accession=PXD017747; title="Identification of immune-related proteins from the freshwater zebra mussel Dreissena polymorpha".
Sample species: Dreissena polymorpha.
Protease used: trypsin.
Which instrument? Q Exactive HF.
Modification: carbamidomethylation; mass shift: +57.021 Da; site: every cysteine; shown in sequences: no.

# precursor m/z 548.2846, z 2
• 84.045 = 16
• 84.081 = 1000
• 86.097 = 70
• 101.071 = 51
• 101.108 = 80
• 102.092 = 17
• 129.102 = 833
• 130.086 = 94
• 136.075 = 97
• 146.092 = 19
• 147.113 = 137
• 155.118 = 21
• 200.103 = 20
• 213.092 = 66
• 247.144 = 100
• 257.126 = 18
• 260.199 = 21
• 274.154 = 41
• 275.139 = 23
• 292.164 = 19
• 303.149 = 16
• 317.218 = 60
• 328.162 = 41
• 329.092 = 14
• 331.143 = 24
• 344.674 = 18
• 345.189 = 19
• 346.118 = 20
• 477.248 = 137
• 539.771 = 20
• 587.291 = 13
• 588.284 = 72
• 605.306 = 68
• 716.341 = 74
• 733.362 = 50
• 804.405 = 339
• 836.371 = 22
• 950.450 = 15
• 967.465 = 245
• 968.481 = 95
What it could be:
1) KYAQQCGLK - 99%
Modifications: only the fixed ones | Elemental formula: C47H78N14O14S | Calculated monoisotopic mass: 1094.5543 Da | Precursor error: +0.3 ppm | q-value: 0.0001 | Source protein: Uncharacterized protein (DPMN_037776, A0A9D4RML7) | Location: 63-71 | Protein's organism: Dreissena polymorpha | Precursor neutral mass: 1094.555 Da | Residues the ladder does not order: none
Fragment assignments:
ion	m/z
y1	147.11
y2	260.20
y3	317.22
y4	477.25
y5	605.31
y6	733.36
y7	804.41
y8	967.47
b2	292.16
b7	836.37
y1-H2O	129.10
y1-NH3	130.09
y5-NH3	588.28
y6-NH3	716.34
y8-NH3	950.45
b2-H2O	274.15
b2-NH3	275.14
b3-H2O	345.19
a1	101.11
prec-NH3^2+	539.77
internal-AQ	200.10
internal-QQ	257.13
internal-AQQ	328.16
internal-CGL	331.14
internal-QCG	346.12
imm Q-NH3	84.05
imm K-NH3	84.08
imm L/I	86.10
imm Q	101.07
imm Y	136.08